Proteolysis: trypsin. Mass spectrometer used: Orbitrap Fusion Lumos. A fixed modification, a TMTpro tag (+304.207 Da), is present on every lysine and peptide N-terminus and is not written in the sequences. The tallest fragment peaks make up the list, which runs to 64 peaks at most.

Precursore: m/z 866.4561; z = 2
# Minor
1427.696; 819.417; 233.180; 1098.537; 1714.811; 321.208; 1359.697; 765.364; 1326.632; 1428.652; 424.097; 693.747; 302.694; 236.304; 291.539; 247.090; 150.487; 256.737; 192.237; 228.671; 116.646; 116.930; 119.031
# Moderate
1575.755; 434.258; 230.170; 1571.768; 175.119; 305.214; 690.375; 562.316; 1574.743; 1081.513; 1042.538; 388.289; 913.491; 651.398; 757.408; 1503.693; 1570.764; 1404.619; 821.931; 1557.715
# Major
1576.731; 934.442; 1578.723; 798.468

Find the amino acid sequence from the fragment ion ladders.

Precursor: m/z 866.4561; charge: 2+; neutral mass: 1730.898 Da.

From a start of water plus a proton (19.018), the y ions read from the C-terminal end:
y 651.398: +632.380 = residues left unassigned
y 798.468: +147.070 = F
y 913.491: +115.023 = D
y 1042.538: +129.047 = E
Between the last y ion and the whole peptide (MH+): 689.37 = residues left unassigned

b ladder, read from the N-terminal end, beginning with a proton (1.007):
b1 434.258: +433.251 = E with the terminal +304.21
b2 562.316: +128.058 = Q
b3 690.375: +128.059 = Q
b4 819.417: +129.042 = E
b5 934.442: +115.025 = D
b6 1081.513: +147.071 = F
(MH+ - H2O) less the final b ion: 632.38 = residues left unassigned

What the steps support is EQQEDF{632.380}; they leave the rest open.

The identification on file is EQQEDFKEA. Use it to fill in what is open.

The gap of 632.380 is K(tmtpro)EA, calculated 632.382.
Peptide mass: 1730.897 Da (calculated).

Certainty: 99%
Fragment assignments:
* 305.21 = intact tag
* 434.26 = b1+
* 562.32 = b2+
* 651.40 = y3+
* 690.38 = b3+
* 757.41 = b7++
* 798.47 = y4+
* 819.42 = b4+
* 821.93 = b8++
* 913.49 = y5+
* 934.44 = b5+
* 1042.54 = y6+
* 1081.51 = b6+